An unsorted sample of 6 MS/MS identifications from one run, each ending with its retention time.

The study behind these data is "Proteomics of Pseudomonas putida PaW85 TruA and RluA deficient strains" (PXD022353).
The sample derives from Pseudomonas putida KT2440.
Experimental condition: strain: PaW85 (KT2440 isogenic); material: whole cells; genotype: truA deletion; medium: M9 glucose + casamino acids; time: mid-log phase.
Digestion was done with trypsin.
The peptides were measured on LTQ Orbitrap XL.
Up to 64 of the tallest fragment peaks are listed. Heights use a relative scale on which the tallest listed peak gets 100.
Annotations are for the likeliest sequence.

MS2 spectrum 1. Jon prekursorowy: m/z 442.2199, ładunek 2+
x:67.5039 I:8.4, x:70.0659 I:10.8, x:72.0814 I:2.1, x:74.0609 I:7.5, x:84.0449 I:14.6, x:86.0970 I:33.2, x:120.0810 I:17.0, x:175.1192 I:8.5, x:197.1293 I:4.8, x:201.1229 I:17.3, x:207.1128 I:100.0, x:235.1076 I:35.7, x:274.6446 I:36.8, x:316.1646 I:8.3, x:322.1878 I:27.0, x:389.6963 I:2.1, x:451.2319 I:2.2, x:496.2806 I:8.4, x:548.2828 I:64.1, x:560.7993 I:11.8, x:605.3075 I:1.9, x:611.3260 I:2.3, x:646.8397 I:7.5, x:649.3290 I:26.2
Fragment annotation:
175.1192 y1
322.1878 y2
451.2319 y3
548.2828 y4
274.6446 y4++
649.3290 y5
235.1076 b2
316.1646 y5-H2O++
389.6963 y6-H2O++
207.1128 a2
70.0659 imm. P
74.0609 imm. T
84.0449 imm. E-H2O
120.0810 imm. F
Call: SFTPEFR [high, 99%]
Recorded at 104.6 min

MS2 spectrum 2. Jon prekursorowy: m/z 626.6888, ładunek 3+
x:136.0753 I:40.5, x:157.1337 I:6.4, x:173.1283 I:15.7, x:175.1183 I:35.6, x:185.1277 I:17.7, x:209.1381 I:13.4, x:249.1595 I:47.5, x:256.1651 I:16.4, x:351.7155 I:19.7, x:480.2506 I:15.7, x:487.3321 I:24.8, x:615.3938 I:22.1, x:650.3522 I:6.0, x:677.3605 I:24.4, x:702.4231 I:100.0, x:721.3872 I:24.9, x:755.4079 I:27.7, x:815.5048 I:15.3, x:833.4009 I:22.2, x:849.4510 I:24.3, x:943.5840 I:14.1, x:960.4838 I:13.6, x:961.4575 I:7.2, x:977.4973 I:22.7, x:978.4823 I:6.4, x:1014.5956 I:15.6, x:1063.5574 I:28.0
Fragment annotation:
175.1183 y1
487.3321 y4
615.3938 y5
702.4231 y6
351.7155 y6++
815.5048 y7
755.4079 y14++
185.1277 b2
256.1651 b3
1063.5574 b11
157.1337 a2
Call: LAALHEQATGALSQALKR [high, 99%]
Recorded at 119.0 min

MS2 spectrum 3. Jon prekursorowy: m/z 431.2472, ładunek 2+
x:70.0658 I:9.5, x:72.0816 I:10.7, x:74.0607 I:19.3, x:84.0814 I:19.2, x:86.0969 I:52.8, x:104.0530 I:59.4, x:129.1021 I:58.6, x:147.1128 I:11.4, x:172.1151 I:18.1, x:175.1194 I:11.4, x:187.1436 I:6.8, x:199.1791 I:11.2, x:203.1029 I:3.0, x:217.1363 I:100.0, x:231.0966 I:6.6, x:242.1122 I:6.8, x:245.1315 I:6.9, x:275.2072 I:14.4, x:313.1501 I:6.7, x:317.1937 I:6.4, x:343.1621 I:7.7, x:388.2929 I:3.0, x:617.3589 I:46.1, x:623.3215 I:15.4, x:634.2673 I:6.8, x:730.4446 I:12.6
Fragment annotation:
147.1128 y1
275.2072 y2
388.2929 y3
617.3589 y5
730.4446 y6
245.1315 b2
129.1021 y1-H2O
217.1363 a2
343.1621 int IND
84.0814 imm. K-NH3
86.0969 imm. L/I
104.0530 imm. M
Call: MINDIKK [high, 99%]
Recorded at 36.5 min

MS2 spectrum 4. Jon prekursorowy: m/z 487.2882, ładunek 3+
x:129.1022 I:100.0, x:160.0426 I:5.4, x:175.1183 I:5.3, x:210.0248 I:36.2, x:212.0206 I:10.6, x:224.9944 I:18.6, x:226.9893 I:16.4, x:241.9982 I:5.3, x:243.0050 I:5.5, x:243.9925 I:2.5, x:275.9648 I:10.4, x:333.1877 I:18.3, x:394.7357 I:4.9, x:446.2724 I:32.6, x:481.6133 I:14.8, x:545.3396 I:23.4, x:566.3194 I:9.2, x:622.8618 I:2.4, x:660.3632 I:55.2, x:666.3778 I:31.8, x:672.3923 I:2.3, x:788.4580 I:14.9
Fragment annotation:
175.1183 y1
333.1877 y3
446.2724 y4
545.3396 y5
660.3632 y6
788.4580 y7
394.7357 y7++
566.3194 y10++
622.8618 y11++
666.3778 y12++
672.3923 b6
481.6133 precursor-NH3+++
Call: KSLTEIKDVLASR [high, 99%]
Recorded at 111.0 min

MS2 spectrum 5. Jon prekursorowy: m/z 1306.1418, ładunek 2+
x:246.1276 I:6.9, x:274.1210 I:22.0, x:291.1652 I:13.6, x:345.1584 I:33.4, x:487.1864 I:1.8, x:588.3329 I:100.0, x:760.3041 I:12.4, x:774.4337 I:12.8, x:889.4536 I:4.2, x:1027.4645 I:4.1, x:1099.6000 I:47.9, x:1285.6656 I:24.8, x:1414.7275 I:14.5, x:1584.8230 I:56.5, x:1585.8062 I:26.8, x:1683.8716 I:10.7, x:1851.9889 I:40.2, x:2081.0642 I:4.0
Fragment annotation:
291.1652 y3
588.3329 y6
774.4337 y8
889.4536 y9
1099.6000 y11
1285.6656 y12
1414.7275 y13
1584.8230 y15
1683.8716 y16
1851.9889 y18
2081.0642 y20
274.1210 b2
345.1584 b3
760.3041 b6
1027.4645 b9
246.1276 a2
Call: C(cam)IAWNDPAVGIEWPIDSVPSLSGK [high, 99%]
Recorded at 241.5 min

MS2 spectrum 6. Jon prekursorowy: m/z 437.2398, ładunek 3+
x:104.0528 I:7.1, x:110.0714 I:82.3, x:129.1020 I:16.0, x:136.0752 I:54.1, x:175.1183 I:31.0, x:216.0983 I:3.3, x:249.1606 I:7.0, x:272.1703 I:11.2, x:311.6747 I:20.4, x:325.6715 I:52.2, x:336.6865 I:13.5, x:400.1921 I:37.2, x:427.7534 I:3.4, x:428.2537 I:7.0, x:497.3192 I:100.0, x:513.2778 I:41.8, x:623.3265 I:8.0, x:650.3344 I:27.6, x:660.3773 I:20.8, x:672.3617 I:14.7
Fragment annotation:
175.1183 y1
272.1703 y2
497.3192 y4
249.1606 y4++
660.3773 y5
400.1921 b3
513.2778 b4
650.3344 b5
325.6715 b5++
110.0714 imm. H
136.0752 imm. Y
Call: RQDIHYPKPR [fairly high, 90%]
Recorded at 38.6 min